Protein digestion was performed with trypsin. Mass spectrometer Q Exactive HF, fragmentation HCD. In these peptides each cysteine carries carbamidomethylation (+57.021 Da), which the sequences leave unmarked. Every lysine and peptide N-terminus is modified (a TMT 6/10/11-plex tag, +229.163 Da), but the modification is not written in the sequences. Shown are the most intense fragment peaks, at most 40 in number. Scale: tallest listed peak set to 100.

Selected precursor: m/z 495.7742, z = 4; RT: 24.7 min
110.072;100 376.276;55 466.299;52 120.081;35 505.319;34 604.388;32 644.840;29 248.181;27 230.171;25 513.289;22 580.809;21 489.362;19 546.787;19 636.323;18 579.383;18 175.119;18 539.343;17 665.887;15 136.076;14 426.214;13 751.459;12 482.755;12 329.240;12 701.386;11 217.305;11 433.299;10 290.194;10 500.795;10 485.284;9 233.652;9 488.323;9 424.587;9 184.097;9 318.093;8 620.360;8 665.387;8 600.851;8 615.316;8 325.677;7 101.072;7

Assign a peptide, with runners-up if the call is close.
GPEHSNIQHFVEK - 0.99

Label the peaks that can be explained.
376.28  y1
505.32  y2
604.39  y3
751.46  y4
513.29  b3
325.68  b4^2+
426.21  b6^2+
482.76  b7^2+
546.79  b8^2+
615.32  b9^2+
101.07  immonium Q
110.07  immonium H
120.08  immonium F
230.17  whole tag

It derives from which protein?
MLLT3, super elongation complex subunit (Mllt3, A0A8I5ZRB6), residues 38 to 50.

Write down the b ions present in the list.
b3, b4, b6, b7, b8 and b9.

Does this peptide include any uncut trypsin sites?
None were missed.